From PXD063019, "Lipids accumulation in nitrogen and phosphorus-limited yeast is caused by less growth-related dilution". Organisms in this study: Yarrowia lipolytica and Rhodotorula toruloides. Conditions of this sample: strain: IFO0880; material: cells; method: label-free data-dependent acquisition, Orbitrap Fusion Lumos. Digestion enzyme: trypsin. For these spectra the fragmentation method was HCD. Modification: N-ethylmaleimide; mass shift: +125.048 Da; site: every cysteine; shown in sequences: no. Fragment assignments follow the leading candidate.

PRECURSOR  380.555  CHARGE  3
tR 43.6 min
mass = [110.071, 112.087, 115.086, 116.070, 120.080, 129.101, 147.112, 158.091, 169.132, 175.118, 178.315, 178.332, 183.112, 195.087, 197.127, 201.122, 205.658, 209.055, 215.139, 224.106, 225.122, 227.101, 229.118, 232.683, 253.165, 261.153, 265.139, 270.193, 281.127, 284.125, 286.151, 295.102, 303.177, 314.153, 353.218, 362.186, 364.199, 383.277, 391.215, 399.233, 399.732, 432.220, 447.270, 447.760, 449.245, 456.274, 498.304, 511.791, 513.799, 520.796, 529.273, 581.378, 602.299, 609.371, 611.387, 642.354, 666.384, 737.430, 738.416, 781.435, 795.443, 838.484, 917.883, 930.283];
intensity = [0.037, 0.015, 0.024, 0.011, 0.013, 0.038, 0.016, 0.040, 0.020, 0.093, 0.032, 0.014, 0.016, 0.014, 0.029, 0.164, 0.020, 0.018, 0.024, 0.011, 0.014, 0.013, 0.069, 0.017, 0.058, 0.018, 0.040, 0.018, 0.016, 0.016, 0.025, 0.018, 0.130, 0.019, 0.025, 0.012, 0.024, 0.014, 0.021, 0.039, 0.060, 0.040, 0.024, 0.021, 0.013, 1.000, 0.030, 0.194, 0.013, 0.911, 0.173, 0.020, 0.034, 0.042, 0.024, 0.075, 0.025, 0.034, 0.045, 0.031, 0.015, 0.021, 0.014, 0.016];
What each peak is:
- 175.118: y1 +R
- 303.177: y3 +GA
- 432.220: y4 +E
- 529.273: y5 +P
- 265.139: y5^2
- 642.354: y6 +L
- 399.732: y7^2 +R
- 456.274: y8^2 +I
- 520.796: y9^2 +E
- 229.118: b2 +VE
- 498.304: b4 +IR
- 611.387: b5 +L
- 447.760: b8^2 +PEG
- 158.091: y1-NH3
- 286.151: y3-NH3
- 781.435: y7-NH3
- 391.215: y7-NH3^2
- 447.270: y8-H2O^2
- 511.791: y9-H2O^2
- 201.122: a2
- 227.101: internal PE
- 270.193: internal IR
- 284.125: internal PEG
- 383.277: internal IRL
- 399.233: internal EIR
- 112.087: immonium R-NH3
Plausible peptides:
1. VEIRLPEGAR (high)
Theoretical neutral mass: 1138.6459 Da
Explained intensity: 79%
Cleavages seen: 9 of 9
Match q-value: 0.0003